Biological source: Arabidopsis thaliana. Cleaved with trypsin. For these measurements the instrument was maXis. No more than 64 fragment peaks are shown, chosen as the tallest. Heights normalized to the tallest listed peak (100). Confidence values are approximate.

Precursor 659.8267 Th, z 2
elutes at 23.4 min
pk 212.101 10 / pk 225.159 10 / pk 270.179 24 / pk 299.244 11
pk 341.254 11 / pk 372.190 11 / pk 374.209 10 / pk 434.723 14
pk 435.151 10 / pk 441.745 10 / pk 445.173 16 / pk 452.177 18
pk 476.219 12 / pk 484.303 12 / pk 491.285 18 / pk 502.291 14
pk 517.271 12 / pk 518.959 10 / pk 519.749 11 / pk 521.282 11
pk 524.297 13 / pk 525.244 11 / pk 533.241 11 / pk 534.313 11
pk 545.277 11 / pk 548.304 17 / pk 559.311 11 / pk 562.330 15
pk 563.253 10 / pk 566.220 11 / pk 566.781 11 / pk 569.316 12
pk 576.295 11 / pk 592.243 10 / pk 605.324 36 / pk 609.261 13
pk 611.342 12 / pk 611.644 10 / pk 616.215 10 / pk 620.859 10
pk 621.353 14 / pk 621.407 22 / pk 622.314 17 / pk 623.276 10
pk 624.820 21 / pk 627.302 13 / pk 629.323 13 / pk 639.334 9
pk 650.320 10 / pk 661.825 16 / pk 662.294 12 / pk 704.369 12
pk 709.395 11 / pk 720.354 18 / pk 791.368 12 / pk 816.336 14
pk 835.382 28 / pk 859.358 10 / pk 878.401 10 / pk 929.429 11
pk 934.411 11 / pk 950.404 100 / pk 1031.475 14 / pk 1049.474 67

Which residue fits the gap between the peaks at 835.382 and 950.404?
Measured gap 115.022 versus residue mass 115.027: a match to aspartate (D).

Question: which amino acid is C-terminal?
K (lysine).

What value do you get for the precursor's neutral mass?
1317.639 Da [(m/z − 1.00728) × 2].

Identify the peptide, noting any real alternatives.
- VGIVDDDGGKESK (prob. 99%)

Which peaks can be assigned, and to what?
y_9 950.404 | y_10 1049.474 | y_6 605.324 | y_8 835.382 | b_3 270.179 | y_4 491.285 | y_7 720.354 | y_5 548.304 | y_10-H2O 1031.475 | y_10++ 525.244 | int. GGKE 372.190

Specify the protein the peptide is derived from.
SART-1 family protein DOT2 (DOT2, Q9LFE0), residues 659 to 671 (other genes whose proteins hold it: 1).

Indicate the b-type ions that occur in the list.
b3.

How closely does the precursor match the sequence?
Referenced to the computed m/z of 659.8279, the error is -1.8 ppm.